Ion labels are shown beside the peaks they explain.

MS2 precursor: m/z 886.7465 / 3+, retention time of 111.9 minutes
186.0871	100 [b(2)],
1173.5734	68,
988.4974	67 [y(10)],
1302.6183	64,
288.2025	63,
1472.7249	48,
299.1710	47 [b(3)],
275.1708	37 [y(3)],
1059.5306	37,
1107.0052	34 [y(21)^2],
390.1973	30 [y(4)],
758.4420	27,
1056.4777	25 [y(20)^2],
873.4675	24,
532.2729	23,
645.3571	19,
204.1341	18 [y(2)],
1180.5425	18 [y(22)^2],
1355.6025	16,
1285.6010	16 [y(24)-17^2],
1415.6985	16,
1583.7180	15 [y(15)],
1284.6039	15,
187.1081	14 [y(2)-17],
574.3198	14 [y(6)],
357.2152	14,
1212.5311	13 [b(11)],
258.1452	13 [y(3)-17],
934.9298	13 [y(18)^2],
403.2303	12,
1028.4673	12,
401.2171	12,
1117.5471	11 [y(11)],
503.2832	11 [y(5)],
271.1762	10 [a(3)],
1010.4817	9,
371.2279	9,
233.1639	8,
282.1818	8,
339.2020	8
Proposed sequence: ANLFTGWADVDLSEEGTQQAIDAGK plus a sodium ion in place of a proton (+21.982 Da), site not determined
Probability: 90%
Also possible: none
Protein: 2,3-bisphosphoglycerate-dependent phosphoglycerate mutase (gpmA, P59161); Residues: 17-41; Species: Streptococcus mutans; Neutral mass: 2657.218 Da

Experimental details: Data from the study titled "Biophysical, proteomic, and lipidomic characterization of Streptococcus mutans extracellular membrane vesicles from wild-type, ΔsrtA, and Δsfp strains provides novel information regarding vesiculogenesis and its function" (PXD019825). The specimen is from Streptococcus mutans serotype C. The proteins underwent trypsin digestion. Data acquired on Q Exactive HF.